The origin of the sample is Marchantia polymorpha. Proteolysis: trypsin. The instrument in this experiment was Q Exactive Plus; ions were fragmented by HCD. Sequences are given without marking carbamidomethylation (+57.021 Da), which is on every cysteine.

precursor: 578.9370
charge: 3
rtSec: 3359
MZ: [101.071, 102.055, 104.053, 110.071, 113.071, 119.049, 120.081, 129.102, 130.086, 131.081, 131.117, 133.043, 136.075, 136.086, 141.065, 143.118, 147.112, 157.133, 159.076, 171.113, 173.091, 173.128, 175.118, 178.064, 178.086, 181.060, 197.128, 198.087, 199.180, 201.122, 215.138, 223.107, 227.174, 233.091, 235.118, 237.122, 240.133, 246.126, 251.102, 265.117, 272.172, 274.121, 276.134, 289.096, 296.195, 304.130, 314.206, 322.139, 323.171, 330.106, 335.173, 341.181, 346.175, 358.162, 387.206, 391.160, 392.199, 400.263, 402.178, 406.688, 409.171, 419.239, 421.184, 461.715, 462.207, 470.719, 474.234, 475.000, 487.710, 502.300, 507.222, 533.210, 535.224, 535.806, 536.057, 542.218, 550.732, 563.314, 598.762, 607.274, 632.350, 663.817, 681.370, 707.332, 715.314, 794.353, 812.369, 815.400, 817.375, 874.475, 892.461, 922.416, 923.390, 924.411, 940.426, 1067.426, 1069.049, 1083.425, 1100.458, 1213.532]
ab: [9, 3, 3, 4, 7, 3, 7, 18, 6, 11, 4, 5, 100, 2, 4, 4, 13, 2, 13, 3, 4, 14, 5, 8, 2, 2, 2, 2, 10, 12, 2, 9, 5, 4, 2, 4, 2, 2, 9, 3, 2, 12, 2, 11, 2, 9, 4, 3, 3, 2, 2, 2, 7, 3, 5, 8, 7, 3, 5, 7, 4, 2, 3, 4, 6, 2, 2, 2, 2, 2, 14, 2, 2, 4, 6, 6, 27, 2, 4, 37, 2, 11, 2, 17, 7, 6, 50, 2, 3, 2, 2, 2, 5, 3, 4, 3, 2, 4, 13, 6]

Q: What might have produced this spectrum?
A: GTYSIICQPHAN[Deamidated]GGMK
Conf.: secure, 99%

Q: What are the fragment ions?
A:
  101.07 immonium Q
  104.05 immonium M
  110.07 immonium H
  129.10 y_1-H2O
  130.09 y_1-NH3
  131.08 a_2
  133.04 immonium C(cam)
  136.08 immonium Y
  141.07 b_2-H2O
  147.11 y_1
  159.08 b_2
  173.13 int(SI-CO)
  199.18 int(II-CO)
  201.12 int(SI)
  223.11 int(YS-CO)
  227.17 int(II)
  233.09 int(YS-H2O)
  235.12 int(PH)
  237.12 int(TY-CO)
  246.13 int(IC-CO)
  251.10 int(YS)
  265.12 int(TY)
  274.12 int(IC)
  289.10 int(CQ)
  296.20 int(SII-H2O)
  304.13 b_3-H2O
  314.21 int(SII)
  322.14 b_3
  335.17 y_3
  358.16 y_7^2
  387.21 int(IIC)
  391.16 b_4-H2O
  392.20 y_4
  402.18 int(ICQ)
  406.69 y_8^2
  409.17 b_4
  421.18 int(PHAN[Deamidated])
  462.21 y_9-NH3^2
  470.72 y_9^2
  474.23 int(SIIC)
  507.22 y_5
  535.22 int(PHAN[Deamidated]GG)
  542.22 y_10-NH3^2
  550.73 y_10^2
  598.76 y_11-NH3^2
  607.27 y_11^2
  663.82 y_12^2
  707.33 y_13^2
  715.31 y_7
  812.37 y_8
  940.43 y_9
  1083.43 y_10-NH3
  1100.46 y_10
  1213.53 y_11

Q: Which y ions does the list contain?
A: y1, y3, y4, y5, y7, y8, y9, y10, y11, y12 and y13.

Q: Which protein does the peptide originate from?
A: Plastocyanin (AXG93_1520s1210, A0A176VHA0), residues 239 to 254 (shared; other genes: 1).

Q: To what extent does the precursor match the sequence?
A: The m/z calculates to 578.9361, so the error is +1.5 ppm.

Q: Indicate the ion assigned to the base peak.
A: m/z 136.075 = immonium Y; the immonium ion of tyrosine.